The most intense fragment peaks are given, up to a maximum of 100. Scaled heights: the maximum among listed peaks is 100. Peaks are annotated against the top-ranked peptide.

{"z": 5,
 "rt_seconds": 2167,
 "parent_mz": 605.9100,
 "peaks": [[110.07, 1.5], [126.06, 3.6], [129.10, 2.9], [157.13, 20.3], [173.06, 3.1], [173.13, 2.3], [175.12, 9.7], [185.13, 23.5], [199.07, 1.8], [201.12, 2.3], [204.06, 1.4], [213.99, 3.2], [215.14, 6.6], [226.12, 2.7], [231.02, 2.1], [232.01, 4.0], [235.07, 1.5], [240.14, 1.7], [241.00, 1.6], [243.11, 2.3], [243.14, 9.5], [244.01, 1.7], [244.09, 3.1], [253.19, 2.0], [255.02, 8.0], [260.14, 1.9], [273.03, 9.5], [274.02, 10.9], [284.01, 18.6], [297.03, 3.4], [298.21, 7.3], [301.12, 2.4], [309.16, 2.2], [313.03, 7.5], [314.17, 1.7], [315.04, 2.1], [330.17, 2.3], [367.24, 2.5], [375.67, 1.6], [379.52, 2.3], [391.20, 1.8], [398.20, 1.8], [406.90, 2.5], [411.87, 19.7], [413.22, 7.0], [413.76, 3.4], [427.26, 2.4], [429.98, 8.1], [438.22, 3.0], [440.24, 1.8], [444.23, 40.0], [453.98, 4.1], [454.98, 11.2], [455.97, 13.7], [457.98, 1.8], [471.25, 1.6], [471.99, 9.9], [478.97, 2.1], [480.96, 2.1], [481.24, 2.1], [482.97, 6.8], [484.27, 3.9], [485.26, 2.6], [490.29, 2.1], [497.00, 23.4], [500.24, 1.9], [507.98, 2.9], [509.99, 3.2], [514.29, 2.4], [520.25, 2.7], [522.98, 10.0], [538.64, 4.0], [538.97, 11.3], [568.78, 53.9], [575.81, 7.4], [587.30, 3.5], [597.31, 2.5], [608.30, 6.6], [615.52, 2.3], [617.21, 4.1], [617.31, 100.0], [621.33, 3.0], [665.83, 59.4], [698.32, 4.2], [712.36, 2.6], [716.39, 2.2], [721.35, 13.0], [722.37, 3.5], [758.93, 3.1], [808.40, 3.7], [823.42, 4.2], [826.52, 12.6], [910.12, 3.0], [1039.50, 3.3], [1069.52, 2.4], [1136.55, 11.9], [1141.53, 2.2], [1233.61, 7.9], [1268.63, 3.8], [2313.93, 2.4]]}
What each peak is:
175.12	y1
413.22	y3
484.27	y4
621.33	y5
722.37	y6
823.42	y7
1039.50	y9
520.25	y9++
1136.55	y10
568.78	y10++
379.52	y10+++
1233.61	y11
617.31	y11++
411.87	y11+++
665.83	y12++
444.23	y12+++
910.12	y25+++
185.13	b2
298.21	b3
427.26	b4
514.29	b5
608.30	y11-H2O++
721.35	y13-NH3++
1069.52	y20-H2O++
157.13	a2
173.06	internal-GD
173.13	internal-SL-CO
201.12	internal-SL
215.14	internal-IE-CO
226.12	internal-PQ
243.14	internal-IE
244.09	internal-N(deam)Q
301.12	internal-GDQ
330.17	internal-IES
398.20	internal-PQTA
110.07	Imm-H
Potential peptides:
#1 ALIESLN(deam)QKPQTAGDQPPPTDTTHATHR (35%)
#2 ALIESLNQ(deam)KPQTAGDQPPPTDTTHATHR (25%)
#3 ALIESLNQKPQTAGDQ(deam)PPPTDTTHATHR (20%)
#4 ALIESLNQKPQ(deam)TAGDQPPPTDTTHATHR (20%)
Measured neutral mass: 3024.514 Da

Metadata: Material from Homo sapiens was analysed. The proteins had been digested by trypsin. Ion dissociation was performed by HCD.